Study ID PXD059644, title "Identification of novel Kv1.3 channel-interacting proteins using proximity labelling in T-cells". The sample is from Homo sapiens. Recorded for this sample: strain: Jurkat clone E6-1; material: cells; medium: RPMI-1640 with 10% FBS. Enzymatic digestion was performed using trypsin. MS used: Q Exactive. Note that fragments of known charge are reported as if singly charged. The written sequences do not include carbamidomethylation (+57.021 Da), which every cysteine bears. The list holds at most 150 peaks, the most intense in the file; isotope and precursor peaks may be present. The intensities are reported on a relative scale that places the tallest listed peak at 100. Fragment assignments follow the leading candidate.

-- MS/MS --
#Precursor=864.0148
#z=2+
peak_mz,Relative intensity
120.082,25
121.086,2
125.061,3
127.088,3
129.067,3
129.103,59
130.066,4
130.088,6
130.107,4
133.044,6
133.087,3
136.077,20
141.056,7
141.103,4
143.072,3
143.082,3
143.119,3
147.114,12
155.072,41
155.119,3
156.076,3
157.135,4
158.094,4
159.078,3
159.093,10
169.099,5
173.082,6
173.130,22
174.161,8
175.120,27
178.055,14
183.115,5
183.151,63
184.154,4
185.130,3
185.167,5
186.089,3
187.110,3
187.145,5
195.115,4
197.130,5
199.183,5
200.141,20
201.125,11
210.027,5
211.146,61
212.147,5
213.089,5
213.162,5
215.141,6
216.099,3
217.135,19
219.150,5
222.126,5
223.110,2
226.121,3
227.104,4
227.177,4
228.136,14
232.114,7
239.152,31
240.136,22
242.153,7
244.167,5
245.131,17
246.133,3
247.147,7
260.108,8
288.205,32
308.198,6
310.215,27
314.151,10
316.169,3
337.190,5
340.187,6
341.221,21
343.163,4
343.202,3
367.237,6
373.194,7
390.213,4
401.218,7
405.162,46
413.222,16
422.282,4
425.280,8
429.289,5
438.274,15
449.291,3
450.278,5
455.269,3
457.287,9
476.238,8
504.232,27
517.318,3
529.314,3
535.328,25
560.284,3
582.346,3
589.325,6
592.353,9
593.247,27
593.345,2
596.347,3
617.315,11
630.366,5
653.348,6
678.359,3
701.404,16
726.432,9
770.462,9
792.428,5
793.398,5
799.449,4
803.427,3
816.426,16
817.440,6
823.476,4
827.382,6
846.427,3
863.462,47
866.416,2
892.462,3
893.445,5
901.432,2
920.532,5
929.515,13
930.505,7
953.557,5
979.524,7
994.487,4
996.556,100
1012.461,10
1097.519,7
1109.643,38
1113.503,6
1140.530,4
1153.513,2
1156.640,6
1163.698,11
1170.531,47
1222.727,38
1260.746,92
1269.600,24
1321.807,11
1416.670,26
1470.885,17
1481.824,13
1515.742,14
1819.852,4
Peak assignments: 147.11 [y1]; 244.17 [y2]; 341.22 [y3]; 438.27 [y4]; 535.33 [y5]; 592.35 [y6]; 953.56 [y9]; 1163.70 [y11]; 582.35 [y11^2+]; 1260.75 [y12]; 1470.89 [y14]; 129.10 [y1-H2O]; 130.09 [y1-NH3]; 239.15 [b2-H2O]; 240.14 [b2-NH3]; 337.19 [b3-NH3]; 449.29 [b4-H2O]; 450.28 [b4-NH3]; 120.08 [immonium F]; 121.09 [immonium F isotope]; 130.11 [y1-H2O isotope]
Likeliest peptide: QKPLPPLFTLGPPPPK
Confidence in the match: 99%
Modifications: none | Chemical formula: C85H135N19O19 | Calculated monoisotopic mass: 1726.0182 Da | Error: -1.8 ppm | Matched intensity: 21% | Cleavages seen: 10 of 15 | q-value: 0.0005 | From protein: FYN-binding protein 1 (FYB1, O15117) | Residues: 344-359 | Species: Homo sapiens | Neutral mass: 1726.015 Da | Residues the ladder does not order: Q1-K2, P3-L4, P6-L7, F8-L10